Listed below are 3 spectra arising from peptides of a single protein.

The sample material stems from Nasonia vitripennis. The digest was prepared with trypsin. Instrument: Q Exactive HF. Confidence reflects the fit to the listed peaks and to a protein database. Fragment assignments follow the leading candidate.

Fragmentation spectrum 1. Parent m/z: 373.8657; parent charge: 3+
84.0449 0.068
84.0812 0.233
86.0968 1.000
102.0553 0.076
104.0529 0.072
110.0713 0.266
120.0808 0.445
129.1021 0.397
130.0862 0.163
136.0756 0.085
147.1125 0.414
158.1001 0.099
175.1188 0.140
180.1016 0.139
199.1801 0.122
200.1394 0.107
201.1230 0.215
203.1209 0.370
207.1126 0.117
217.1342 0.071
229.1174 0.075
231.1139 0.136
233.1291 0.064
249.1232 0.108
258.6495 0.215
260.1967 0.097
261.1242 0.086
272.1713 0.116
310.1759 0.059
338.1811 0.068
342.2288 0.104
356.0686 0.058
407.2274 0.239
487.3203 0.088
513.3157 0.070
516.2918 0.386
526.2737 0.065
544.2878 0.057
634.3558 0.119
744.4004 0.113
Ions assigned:
84.0449	imm E-H2O
84.0812	imm K-NH3
86.0968	imm L/I
102.0553	imm E
110.0713	imm H
120.0808	imm F
129.1021	y1-H2O
130.0862	y1-NH3
136.0756	imm Y
147.1125	y1
201.1230	a2
229.1174	b2
233.1291	int. PY-CO
261.1242	int. PY
310.1759	y2
338.1811	int. SIH
407.2274	y3
526.2737	y4-H2O
544.2878	y4
744.4004	y6
What it could be:
1. VEFSIHPYK - confident, 99%

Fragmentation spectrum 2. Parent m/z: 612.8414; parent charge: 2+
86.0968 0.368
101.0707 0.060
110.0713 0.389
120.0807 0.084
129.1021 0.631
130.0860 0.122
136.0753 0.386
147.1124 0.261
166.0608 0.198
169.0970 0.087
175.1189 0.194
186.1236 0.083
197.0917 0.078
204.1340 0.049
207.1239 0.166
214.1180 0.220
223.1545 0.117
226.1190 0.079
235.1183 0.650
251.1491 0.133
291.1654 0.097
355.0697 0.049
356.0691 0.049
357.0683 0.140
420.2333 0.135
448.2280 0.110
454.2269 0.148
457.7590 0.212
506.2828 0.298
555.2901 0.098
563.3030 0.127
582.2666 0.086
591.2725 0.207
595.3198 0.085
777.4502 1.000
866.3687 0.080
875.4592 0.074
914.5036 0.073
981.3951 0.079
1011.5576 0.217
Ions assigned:
86.0968	imm L/I
110.0713	imm H
129.1021	y1-H2O
130.0860	y1-NH3
136.0753	imm Y
147.1124	y1
186.1236	a2
197.0917	b2-NH3
204.1340	y2
207.1239	int. PH-CO
214.1180	b2
235.1183	int. PH
291.1654	y3
420.2333	a4
448.2280	b4
454.2269	y4
457.7590	y8++
506.2828	y9++
563.3030	y10++
777.4502	y7
914.5036	y8
1011.5576	y9
What it could be:
1. VNPHPLIYSGK - confident, 99%

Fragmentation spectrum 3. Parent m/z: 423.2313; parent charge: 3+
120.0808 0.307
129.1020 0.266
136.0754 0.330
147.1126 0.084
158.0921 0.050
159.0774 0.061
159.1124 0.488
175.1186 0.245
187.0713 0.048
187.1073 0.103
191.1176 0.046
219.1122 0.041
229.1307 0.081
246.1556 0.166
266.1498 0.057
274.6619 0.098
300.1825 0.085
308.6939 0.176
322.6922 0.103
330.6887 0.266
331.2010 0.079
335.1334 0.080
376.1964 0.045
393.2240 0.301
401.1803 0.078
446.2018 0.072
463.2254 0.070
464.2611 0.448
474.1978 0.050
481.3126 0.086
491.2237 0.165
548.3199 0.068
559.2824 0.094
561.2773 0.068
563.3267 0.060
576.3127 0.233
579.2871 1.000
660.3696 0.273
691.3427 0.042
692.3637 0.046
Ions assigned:
120.0808	imm F
136.0754	imm Y
158.0921	y1-NH3
159.0774	int. DA-CO
175.1186	y1
187.0713	int. DA
191.1176	int. AF-CO
219.1122	int. AF
229.1307	y2-NH3
246.1556	y2
335.1334	int. GNY
376.1964	y3-NH3
393.2240	y3
463.2254	int. KGNY
464.2611	y4
548.3199	a5
559.2824	b5-NH3
561.2773	y5-H2O
576.3127	b5
579.2871	y5
What it could be:
1. IKGNYLDAFAR - confident, 98%

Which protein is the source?
Xaa-Pro aminopeptidase ApepP (100115136, A0A7M7G1Z4).

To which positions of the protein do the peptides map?
VNPHPLIYSGK (168-178), VEFSIHPYK (257-265), IKGNYLDAFAR (458-468).

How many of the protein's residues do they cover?
Of the 617 residues in the protein, the peptides cover 31, or 5%.